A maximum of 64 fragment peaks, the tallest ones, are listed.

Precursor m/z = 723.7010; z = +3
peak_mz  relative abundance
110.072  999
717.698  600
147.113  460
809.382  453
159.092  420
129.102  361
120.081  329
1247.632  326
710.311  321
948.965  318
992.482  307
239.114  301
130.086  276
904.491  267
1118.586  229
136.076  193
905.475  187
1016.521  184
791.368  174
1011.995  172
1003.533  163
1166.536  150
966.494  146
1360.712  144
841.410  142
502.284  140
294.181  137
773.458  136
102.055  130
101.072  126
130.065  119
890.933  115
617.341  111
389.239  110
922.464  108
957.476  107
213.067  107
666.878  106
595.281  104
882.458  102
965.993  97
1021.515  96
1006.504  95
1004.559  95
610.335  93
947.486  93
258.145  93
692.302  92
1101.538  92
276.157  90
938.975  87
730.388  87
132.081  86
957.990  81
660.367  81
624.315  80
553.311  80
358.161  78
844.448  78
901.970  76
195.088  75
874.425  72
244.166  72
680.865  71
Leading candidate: HTQDIDVIEDVMLRDLEK
Assignment confidence: high
Elemental formula: C92H153N25O33S
Monoisotopic mass: 2168.0783 Da
Precursor error: +1.3 ppm
Intensity explained: 68%
From protein: Endonuclease domain-containing 1 protein (Endod1, Q8C522)
Neutral mass: 2168.081 Da
Order not fixed by the main ion series: R14-D15
What each peak is: imm. Q 101.072; imm. E 102.055; imm. H 110.072; y1-H2O 129.102; y1-NH3 130.086; y1 147.113; b2 239.114; y2-H2O 258.145; y2 276.157; internal-IED 358.161; y3 389.239; y8 2+ 502.284; b5 595.281; y10 2+ 624.315; y5 660.367; y11 2+ 680.865; b6-H2O 692.302; b6 710.311; precursor-H2O 3+ 717.698; y12 2+ 730.388; y6 773.458; b7-H2O 791.368; b7 809.382; y14 2+ 844.448; b15 2+ 890.933; y15 2+ 901.970; y7 904.491; b8 922.464; b16-NH3 2+ 938.975; b16 2+ 947.486; y16-NH3 2+ 957.476; y16 2+ 965.993; y16 2+ 13C 966.494; b17 2+ 1011.995; y17 2+ 1016.521; y9 1118.586; b10 1166.536; y10 1247.632; y11 1360.712

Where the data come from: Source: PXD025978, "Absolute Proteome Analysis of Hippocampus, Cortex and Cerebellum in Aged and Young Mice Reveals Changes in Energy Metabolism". The analysed material came from Mus musculus. Sample details: strain: C57BL/10J; extract: SDS lysate, MED FASP LysC and trypsin digest. Protease used: trypsin. Instrument = Q Exactive HF; fragmentation = HCD.